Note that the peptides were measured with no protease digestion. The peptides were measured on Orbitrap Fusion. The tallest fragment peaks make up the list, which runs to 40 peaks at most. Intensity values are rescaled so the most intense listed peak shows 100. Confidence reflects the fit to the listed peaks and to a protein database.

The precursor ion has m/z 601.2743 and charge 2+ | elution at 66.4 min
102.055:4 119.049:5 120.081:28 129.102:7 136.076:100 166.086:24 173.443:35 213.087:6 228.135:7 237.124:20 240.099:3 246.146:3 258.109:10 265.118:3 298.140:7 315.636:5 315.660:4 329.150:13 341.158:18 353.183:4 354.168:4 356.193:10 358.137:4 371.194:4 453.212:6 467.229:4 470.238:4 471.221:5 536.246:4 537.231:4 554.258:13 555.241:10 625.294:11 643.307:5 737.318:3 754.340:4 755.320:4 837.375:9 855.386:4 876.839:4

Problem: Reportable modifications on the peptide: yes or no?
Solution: The answer is no.

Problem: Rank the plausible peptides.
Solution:
#1 QEINSAETYF [high, 99%]

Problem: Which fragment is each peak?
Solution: {"imm Y": 136.076, "imm F": 120.081, "y1": 166.086, "internal TY-CO": 237.124, "y2": 329.150, "b5-H2O": 554.258, "b6-H2O": 625.294, "b2": 258.109, "b5-NH3": 555.241, "internal IN": 228.135, "b6": 643.307, "b7-H2O": 754.340, "b8-H2O": 855.386, "b3": 371.194, "imm E": 102.055, "b3-NH3": 354.168, "b4-H2O": 467.229, "b7-NH3": 755.320, "b3-H2O": 353.183, "b2-H2O": 240.099, "internal TY": 265.118}

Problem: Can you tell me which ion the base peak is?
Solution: m/z 136.076 corresponds to imm Y, i.e. the immonium ion of tyrosine.

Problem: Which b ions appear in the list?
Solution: b2, b3 and b6.